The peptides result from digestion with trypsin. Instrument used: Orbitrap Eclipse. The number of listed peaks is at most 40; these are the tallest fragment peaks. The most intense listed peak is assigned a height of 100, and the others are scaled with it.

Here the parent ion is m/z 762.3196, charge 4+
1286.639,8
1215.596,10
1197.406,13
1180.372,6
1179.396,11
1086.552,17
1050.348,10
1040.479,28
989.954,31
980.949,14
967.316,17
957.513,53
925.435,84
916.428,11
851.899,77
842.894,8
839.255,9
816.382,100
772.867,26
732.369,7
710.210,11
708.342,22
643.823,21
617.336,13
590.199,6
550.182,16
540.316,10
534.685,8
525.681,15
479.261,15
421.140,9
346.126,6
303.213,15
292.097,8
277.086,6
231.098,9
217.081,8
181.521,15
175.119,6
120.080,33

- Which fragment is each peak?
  [(175.119, "y1"), (303.213, "y2"), (617.336, "y5"), (732.369, "y6"), (957.513, "y8"), (479.261, "y8^2+"), (1086.552, "y9"), (1215.596, "y10"), (1286.639, "y11"), (643.823, "y11^2+"), (708.342, "y12^2+"), (772.867, "y13^2+"), (816.382, "y14^2+"), (851.899, "y15^2+"), (925.435, "y16^2+"), (989.954, "y17^2+"), (1040.479, "y18^2+"), (292.097, "b3"), (421.140, "b4"), (550.182, "b5"), (710.210, "b6"), (839.255, "b7"), (967.316, "b8"), (1197.406, "b10"), (842.894, "y15-18^2+"), (916.428, "y16-18^2+"), (980.949, "y17-18^2+"), (1050.348, "b9-18"), (1179.396, "b10-18"), (1180.372, "b10-17"), (217.081, "internal-SE"), (231.098, "internal-TE"), (277.086, "internal-M[Oxidation]E"), (346.126, "internal-SEE"), (120.080, "immonium F")]

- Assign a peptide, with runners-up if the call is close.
  * SGM[Oxidation]EEC[Carbamidomethyl]EQTEFASEEAEEPKDNAEKR | 0.99

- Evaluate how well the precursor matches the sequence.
  Calculated m/z 762.3186 implies an error of +1.4 ppm.

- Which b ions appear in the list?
  b3, b4, b5, b6, b7, b8 and b10.

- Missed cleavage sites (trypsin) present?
  2, namely after K20 and K25.

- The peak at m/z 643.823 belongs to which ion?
  What appears at m/z 643.823 is y11^2+, namely the last 11 residues (AEEPKDNAEKR), charge 2+.